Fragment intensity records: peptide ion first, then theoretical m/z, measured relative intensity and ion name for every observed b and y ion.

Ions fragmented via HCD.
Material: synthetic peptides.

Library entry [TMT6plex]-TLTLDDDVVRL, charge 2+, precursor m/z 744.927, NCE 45
132.102:20 y1, 288.203:290 y2, 331.218:720 b1, 387.271:140 y3, 444.302:20 b2, 486.340:870 y4,
545.350:1000 b3, 601.367:450 y5, 658.434:310 b4, 679.380:20 b10²⁺, 716.394:290 y6, 773.461:330 b5,
831.421:140 y7, 888.488:210 b6, 944.505:80 y8, 1003.515:660 b7, 1045.552:50 y9, 1102.583:60 b8,
1158.636:30 y10, 1201.651:50 b9

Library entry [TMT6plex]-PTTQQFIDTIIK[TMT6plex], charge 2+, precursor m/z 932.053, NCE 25
376.276:1000 y1, 428.271:160 b2, 489.360:420 y2, 529.318:170 b3, 602.444:150 y3, 657.377:200 b4,
703.492:880 y4, 785.435:320 b5, 818.518:240 y5, 1045.588:220 b7, 1078.671:210 y7, 1160.615:880 b8,
1206.729:130 y8, 1261.663:80 b9, 1334.788:90 y9, 1374.747:200 b10, 1435.836:100 y10, 1487.831:410 b11

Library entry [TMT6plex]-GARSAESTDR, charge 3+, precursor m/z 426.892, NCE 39
175.119:1000 y1, 257.669:200 b3²⁺, 287.192:140 b1, 290.146:60 y2, 301.185:60 b4²⁺, 336.703:80 b5²⁺,
358.229:150 b2, 391.194:140 y3, 401.224:190 b6²⁺, 444.740:120 b7²⁺, 478.226:530 y4, 495.264:90 b8²⁺,
552.778:710 b9²⁺, 607.268:240 y5, 678.305:180 y6, 765.337:170 y7

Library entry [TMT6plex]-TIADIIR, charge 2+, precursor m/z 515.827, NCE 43
175.119:680 y1, 288.203:220 y2, 331.218:150 b1, 401.287:510 y3, 444.302:130 b2, 515.339:160 b3,
587.351:60 y5, 630.366:1000 b4, 700.435:70 y6, 743.450:190 b5

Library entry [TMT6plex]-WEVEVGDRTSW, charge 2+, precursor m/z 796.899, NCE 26
205.097:130 y1, 292.129:200 y2, 393.177:50 y3, 416.250:400 b1, 545.292:680 b2, 549.278:950 y4,
600.814:430 b8²⁺, 644.361:330 b3, 651.338:200 b9²⁺, 694.854:360 b10²⁺, 721.326:250 y6, 773.403:990 b4,
820.395:760 y7, 872.472:510 b5, 929.493:70 b6, 949.437:370 y8, 1044.520:1000 b7, 1048.506:610 y9,
1177.548:600 y10

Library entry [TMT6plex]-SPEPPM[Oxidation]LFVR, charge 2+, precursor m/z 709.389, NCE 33
175.119:273 y1, 317.202:1000 b1, 543.298:636 b3, 875.481:182 y7, 1101.576:182 y9

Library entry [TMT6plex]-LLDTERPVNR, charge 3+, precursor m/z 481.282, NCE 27
175.119:80 y1, 243.145:40 y4²⁺, 321.196:80 y5²⁺, 343.254:20 b1, 436.241:1000 y7²⁺, 456.338:40 b2,
479.282:120 b6²⁺, 485.283:170 y4, 550.296:30 y9²⁺, 571.365:550 b3, 577.343:50 b8²⁺, 634.364:160 b9²⁺,
672.413:40 b4, 801.456:40 b5

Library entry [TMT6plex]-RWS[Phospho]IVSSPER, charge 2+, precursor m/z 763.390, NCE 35
175.119:1000 y1, 304.162:20 y2, 386.271:530 b1, 401.214:270 y3, 488.246:120 y4, 572.351:80 b2,
575.278:190 y5, 674.347:180 y6, 787.431:230 y7, 954.429:30 y8

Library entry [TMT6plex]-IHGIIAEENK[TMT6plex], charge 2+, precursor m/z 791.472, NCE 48
343.254:1000 b1, 376.276:270 y1, 480.313:390 b2, 490.319:270 y2, 537.335:790 b3, 619.361:130 y3,
650.419:290 b4, 748.404:60 y4, 763.503:110 b5, 819.441:120 y5, 834.540:40 b6, 932.525:50 y6,
1102.631:30 y8

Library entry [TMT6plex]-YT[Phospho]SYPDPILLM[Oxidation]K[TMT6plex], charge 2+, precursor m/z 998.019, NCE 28
376.276:200 y1, 393.234:270 b1, 523.311:160 y2, 574.248:310 b2, 636.395:140 y3, 661.280:90 b3,
749.479:130 y4, 824.343:510 b4, 959.616:1000 y6, 1036.423:710 b6, 1171.696:530 y8, 1246.559:70 b8,
1334.759:80 y9, 1359.644:40 b9, 1421.791:300 y10, 1472.728:40 b10

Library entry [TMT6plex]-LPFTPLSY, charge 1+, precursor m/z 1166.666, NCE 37
182.081:20 y1, 269.113:100 y2, 343.254:1000 b1, 382.197:30 y3, 440.307:150 b2, 479.250:210 y4,
580.298:50 y5, 587.375:370 b3, 688.423:260 b4, 824.419:30 y7, 898.560:30 b6, 985.592:10 b7

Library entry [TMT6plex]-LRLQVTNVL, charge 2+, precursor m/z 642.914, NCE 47
132.102:236 y1, 231.170:931 y2, 343.254:1000 b1, 370.753:792 b4²⁺, 420.287:222 b5²⁺, 470.811:458 b6²⁺,
499.355:319 b2, 527.832:569 b7²⁺, 612.439:625 b3, 740.498:375 b4, 839.566:111 b5, 940.614:139 b6,
1054.657:333 b7